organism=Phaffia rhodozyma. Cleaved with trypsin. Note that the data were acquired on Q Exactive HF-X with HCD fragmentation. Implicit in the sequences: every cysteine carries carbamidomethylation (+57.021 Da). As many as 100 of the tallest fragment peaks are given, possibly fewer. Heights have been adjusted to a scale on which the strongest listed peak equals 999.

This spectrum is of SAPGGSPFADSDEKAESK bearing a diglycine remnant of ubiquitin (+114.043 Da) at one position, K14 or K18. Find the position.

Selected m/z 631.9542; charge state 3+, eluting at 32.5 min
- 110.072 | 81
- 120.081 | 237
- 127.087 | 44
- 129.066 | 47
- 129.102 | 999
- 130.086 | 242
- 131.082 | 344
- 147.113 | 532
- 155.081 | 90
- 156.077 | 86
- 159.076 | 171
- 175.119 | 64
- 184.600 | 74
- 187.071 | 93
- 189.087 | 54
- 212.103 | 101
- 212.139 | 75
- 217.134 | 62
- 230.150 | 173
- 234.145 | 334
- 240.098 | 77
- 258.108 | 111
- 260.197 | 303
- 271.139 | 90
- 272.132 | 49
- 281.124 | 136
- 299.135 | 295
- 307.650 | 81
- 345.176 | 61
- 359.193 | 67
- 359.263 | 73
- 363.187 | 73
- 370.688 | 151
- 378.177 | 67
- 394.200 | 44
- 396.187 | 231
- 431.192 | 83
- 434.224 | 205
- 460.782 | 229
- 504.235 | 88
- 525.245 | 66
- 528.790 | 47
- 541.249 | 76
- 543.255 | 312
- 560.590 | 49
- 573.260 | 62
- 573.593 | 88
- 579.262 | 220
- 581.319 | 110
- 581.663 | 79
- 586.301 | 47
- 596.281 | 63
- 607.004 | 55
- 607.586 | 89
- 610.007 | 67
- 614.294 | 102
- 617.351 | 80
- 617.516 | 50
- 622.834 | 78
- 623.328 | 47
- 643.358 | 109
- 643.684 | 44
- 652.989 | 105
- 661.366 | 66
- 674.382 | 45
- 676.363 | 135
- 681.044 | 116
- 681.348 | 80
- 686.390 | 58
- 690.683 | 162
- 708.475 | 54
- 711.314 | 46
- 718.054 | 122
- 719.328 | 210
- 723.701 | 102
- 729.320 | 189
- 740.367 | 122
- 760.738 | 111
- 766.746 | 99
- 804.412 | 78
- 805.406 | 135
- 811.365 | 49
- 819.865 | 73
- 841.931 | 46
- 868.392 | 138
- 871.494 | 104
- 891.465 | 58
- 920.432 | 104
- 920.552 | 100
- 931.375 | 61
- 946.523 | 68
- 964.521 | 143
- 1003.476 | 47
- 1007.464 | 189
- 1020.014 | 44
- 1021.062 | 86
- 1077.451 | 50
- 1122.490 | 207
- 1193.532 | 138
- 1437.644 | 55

The signal assigned to y1 at 147.113, y2 at 234.145 and y4 at 434.224 is compatible with K14 and not with K18. SAPGGSPFADSDEK[+114.0429]AESK, modified at K14.

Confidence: high
Matched peaks:
- 147.113: y1
- 234.145: y2
- 363.187: y3
- 434.224: y4
- 676.363: y5
- 805.406: y6
- 920.432: y7
- 1007.464: y8
- 504.235: y8²⁺
- 1122.490: y9
- 1193.532: y10
- 1437.644: y12
- 719.328: y12²⁺
- 819.865: y15²⁺
- 868.392: y16²⁺
- 579.262: y16³⁺
- 159.076: b2
- 129.102: y1-H2O
- 130.086: y1-NH3
- 345.176: y3-H2O
- 394.200: y6-H2O²⁺
- 131.082: a2
- 212.103: internal-PGG
- 299.135: internal-PGGS
- 396.187: internal-PGGSP
- 431.192: internal-PFAD
- 543.255: internal-PGGSPF
- 120.081: F immonium